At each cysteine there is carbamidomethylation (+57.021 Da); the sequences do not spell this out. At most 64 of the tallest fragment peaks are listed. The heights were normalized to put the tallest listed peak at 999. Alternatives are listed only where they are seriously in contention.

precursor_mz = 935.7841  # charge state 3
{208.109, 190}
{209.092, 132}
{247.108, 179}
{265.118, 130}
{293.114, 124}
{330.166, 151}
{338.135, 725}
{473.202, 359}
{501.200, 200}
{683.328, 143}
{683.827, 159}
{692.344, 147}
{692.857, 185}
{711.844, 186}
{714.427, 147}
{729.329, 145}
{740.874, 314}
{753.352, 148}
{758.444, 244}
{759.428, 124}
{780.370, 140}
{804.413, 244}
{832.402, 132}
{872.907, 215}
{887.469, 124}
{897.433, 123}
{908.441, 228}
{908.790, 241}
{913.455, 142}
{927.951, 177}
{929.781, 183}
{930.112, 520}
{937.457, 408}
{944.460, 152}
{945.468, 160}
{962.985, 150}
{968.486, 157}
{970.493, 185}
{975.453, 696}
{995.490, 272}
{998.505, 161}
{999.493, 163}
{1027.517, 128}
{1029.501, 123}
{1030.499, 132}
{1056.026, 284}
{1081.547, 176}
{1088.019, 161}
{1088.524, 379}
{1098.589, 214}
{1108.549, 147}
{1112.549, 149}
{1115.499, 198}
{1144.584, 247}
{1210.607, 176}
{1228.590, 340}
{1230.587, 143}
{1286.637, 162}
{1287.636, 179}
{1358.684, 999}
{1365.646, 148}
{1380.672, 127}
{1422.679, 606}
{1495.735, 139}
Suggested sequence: QPEYLDATGGTLHPYQM[Oxidation]EGLNWLR 90%
Calculated mass: 2804.3228 Da | Precursor error: +2.7 ppm | Matched intensity: 50% | Cleavages seen: 8 of 23 | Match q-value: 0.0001 | Protein match: Chromodomain-helicase-DNA-binding protein 4 (CHD4, Q14839)
Assignments: 208.109 b2-H2O; 209.092 b2-NH3; 338.135 b3-NH3; 501.200 b4-NH3; 683.328 b13-H2O^2+; 683.827 b13-NH3^2+; 692.344 b13^2+; 711.844 y11^2+; 758.444 y6; 780.370 y12^2+; 887.469 y7; 929.781 parent-H2O^3+; 930.112 parent-NH3^3+; 944.460 y16^2+; 975.453 b9; 998.505 y18-CH4SO^2+; 1030.499 y18^2+; 1088.019 y19^2+; 1088.524 y19^2+ isotope; 1115.499 b11-H2O; 1228.590 b12-H2O; 1358.684 y11-CH4SO; 1365.646 b13-H2O; 1422.679 y11; 1495.735 y12-CH4SO

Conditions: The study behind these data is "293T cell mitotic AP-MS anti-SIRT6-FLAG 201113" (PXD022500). Material from Homo sapiens was analysed. Sample details: strain: HEK293T; material: cells; treatment: paclitaxel (mitotic arrest); time: mitosis; medium: DMEM with 10% fetal bovine serum; extract: anti-FLAG immunoprecipitation, in-gel digest. Protease used: trypsin. Acquisition: HCD on Q Exactive HF.